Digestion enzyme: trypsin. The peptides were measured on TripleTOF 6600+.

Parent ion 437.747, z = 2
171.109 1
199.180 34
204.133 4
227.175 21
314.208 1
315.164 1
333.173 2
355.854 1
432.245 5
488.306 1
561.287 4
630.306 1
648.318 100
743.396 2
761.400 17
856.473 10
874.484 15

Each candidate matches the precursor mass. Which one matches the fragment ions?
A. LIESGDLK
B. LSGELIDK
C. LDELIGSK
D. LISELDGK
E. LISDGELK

Best fit: D
b and y ions matched to peaks: 4 for A, 2 for B, 1 for C, 7 for D and 5 for E.

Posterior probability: 99%
Fragment matches: 199.180 -> a(2); 204.133 -> y(2); 227.175 -> b(2); 314.208 -> b(3); 432.245 -> y(4); 561.287 -> y(5); 630.306 -> y(6)-18; 648.318 -> y(6); 743.396 -> y(7)-18; 761.400 -> y(7); 874.484 -> p